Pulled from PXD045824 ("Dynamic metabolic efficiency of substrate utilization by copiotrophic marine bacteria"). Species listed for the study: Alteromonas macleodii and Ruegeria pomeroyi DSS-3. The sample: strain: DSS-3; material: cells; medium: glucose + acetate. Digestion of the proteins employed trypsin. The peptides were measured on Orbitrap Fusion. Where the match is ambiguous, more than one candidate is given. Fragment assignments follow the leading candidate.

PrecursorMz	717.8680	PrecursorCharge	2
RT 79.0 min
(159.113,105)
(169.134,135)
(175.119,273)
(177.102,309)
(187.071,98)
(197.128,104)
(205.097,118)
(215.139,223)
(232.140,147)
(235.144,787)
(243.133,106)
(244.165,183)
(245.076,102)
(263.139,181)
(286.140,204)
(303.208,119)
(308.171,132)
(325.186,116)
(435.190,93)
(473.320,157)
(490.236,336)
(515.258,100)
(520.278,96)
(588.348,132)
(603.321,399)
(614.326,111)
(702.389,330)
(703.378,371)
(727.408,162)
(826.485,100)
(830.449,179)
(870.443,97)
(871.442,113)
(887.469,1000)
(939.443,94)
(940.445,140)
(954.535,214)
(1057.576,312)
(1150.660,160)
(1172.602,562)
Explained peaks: {"175.119": "y(1)", "232.140": "y(2)", "235.144": "a(2)", "263.139": "b(2)", "435.190": "b(4)", "490.236": "y(5)", "603.321": "y(6)", "702.389": "y(7)", "830.449": "y(8)", "870.443": "y(9)-17", "887.469": "y(9)", "1057.576": "y(11)", "1172.602": "y(12)"}
Best candidate: YVDGLGQVISNGGR
Probability correct: 99%
Mods: none; Formula: C61H99N19O21; Precursor error: -3.4 ppm; Intensity explained: 54%; Cleavages seen: 10 of 13; Taxon: Ruegeria pomeroyi; Residues the ladder does not order: Y1-V2, S10-G12
Likely co-fragmented peptide: GEVPVGAVIVAPDGR, charge 2, m/z 718.40; its peaks: b(2) 187.071, b(3) 286.140, y(5) 515.258, y(6) 614.326, y(7) 727.408, y(10) 954.535, y(12) 1150.660